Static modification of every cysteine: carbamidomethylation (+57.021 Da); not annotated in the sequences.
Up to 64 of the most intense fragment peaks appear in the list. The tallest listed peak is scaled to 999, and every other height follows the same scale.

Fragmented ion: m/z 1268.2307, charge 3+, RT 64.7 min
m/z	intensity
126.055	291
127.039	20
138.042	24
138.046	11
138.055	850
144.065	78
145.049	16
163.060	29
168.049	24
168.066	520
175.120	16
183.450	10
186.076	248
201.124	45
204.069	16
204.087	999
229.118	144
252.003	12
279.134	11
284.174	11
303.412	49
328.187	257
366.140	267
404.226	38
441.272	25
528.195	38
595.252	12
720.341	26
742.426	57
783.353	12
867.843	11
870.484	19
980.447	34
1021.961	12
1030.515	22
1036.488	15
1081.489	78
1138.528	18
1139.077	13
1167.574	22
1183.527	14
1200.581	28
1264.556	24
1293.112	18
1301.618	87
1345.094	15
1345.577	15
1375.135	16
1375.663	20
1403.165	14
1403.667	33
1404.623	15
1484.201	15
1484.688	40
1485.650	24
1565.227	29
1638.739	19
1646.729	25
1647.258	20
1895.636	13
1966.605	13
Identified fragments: 204.087 ox HexNAc; 138.055 ox HexNAc fragment; 168.066 ox HexNAc-2H2O; 366.140 ox HexHexNAc; 328.187 b3+; 186.076 ox HexNAc-H2O; 229.118 b2+; 1301.618 Y1++; 144.065 ox HexNAc fragment; 742.426 y6+; 201.124 a2+; 528.195 ox Hex2HexNAc; 404.226 y3+; 1403.667 Y2++ iso1; 1565.227 Y4++; 441.272 b4+; 1167.574 y9+; 1030.515 y8+; 870.484 y7+; 175.120 y1+; 1484.201 Y3++; 1036.488 y17++; 1403.165 Y2++
Rank 1: DLVIPGWNSSYHCQPQITQR carrying about 1404 Da of N-glycan of unsettled composition
Estimated probability: 90%
Neutral mass: 3801.670 Da

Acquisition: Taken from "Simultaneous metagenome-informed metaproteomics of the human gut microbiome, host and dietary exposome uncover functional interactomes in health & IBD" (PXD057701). Species listed for the study: Homo sapiens and Mus musculus. Proteins were proteolysed with trypsin. MS/MS fragmentation: HCD.